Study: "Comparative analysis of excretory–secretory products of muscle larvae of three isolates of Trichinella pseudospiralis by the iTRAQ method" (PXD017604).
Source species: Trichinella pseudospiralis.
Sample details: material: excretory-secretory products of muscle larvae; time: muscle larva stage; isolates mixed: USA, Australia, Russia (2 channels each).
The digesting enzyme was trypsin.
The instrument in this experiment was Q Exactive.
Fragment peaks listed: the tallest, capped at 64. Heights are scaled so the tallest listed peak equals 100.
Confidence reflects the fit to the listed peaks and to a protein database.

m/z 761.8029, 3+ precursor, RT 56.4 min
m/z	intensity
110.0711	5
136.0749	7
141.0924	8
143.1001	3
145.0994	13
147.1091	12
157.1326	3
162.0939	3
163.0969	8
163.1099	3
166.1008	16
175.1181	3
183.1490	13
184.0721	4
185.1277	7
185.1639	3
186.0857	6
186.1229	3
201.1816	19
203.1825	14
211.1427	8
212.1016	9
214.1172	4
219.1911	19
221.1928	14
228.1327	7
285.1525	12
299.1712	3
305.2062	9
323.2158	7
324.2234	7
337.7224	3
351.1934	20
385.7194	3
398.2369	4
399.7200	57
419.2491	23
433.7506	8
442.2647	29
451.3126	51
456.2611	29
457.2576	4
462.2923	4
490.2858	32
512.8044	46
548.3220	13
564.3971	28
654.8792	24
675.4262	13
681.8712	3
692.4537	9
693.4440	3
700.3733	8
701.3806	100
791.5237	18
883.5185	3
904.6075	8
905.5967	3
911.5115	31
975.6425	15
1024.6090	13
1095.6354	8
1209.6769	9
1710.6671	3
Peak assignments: 451.31 -> y1 +K[+304.2054], 564.40 -> y2 +I, 692.45 -> y3 +Q, 791.52 -> y4 +V, 904.61 -> y5 +I, 975.64 -> y6 +A, 419.25 -> b1 +[+304.2054]-N, 490.29 -> b2 +A, 701.38 -> b4 +PN, 911.51 -> b6 +PL, 1024.61 -> b7 +L, 1095.64 -> b8 +A, 1209.68 -> b9 +N, 675.43 -> y3-NH3, 462.29 -> a2, 883.52 -> a6, 157.13 -> int LA-CO, 183.15 -> int PL-CO, 185.13 -> int LA, 186.09 -> int AN, 186.12 -> int NV-CO, 211.14 -> int PL, 212.10 -> int PN, 214.12 -> int NV, 228.13 -> int VQ, 285.15 -> int ANV, 324.22 -> int PLL, 398.24 -> int LANV
Assignment: [+304.2054]-NAPNPLLANVAIVQIK[+304.2054]
Probability: 99%
Also possible: none found
Mods: an iTRAQ 8-plex tag on the N-terminus and an iTRAQ 8-plex tag on K16; Molecular formula: C90[13C]14H179N27[15N]2O27; Matched intensity: 51%; Bonds covered: 13 of 15; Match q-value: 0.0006; Source protein: Tissue-type plasminogen activator (Plat, A0A0V1JRY1); Position in protein: 184-199; Organism: Trichinella pseudospiralis; Residues whose order the peaks leave open: P3-N4, P5-L6